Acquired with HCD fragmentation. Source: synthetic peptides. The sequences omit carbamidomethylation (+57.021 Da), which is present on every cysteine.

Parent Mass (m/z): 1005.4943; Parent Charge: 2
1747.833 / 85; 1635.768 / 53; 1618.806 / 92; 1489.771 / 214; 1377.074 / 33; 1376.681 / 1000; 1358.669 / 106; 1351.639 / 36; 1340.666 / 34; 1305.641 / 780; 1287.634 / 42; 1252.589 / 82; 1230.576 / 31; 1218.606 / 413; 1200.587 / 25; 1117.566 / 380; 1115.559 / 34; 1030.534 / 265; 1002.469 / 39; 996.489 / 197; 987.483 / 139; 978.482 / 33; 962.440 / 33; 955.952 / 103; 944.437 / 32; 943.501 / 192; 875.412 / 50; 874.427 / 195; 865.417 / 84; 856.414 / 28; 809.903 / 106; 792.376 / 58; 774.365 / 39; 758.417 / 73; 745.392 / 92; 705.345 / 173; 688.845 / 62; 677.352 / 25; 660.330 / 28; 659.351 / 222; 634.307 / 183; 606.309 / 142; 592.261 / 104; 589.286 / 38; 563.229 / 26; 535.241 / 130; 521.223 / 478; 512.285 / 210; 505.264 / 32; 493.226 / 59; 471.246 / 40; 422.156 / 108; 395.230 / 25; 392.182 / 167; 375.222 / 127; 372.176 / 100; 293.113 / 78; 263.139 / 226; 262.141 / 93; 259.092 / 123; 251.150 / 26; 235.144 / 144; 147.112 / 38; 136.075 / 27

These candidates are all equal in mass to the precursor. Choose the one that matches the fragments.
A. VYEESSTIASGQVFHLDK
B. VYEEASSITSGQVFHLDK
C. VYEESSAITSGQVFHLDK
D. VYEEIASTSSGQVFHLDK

(D)
b and y ions matched in the spectrum: 21 for A, 22 for B, 21 for C and 28 for D.

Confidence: 99%
Annotation: 147.112 -> y1, 262.141 -> y2, 375.222 -> y3, 512.285 -> y4, 659.351 -> y5, 758.417 -> y6, 943.501 -> y8, 1030.534 -> y9, 1117.566 -> y10, 1218.606 -> y11, 1305.641 -> y12, 1376.681 -> y13, 688.845 -> y13++, 1489.771 -> y14, 745.392 -> y14++, 1618.806 -> y15, 809.903 -> y15++, 1747.833 -> y16, 874.427 -> y16++, 955.952 -> y17++, 263.139 -> b2, 392.182 -> b3, 521.223 -> b4, 634.307 -> b5, 705.345 -> b6, 792.376 -> b7, 1351.639 -> b13, 1635.768 -> b15, 1200.587 -> y11-H2O, 1287.634 -> y12-H2O, 1358.669 -> y13-H2O, 865.417 -> y16-H2O++, 774.365 -> b7-H2O, 875.412 -> b8-H2O, 962.440 -> b9-H2O, 235.144 -> a2, 493.226 -> a4, 606.309 -> a5, 677.352 -> a6, 996.489 -> parent-H2O++, 251.150 -> int HL, 259.092 -> int EE, 293.113 -> int YE, 372.176 -> int EEI, 422.156 -> int YEE, 535.241 -> int YEEI, 136.075 -> imm. Y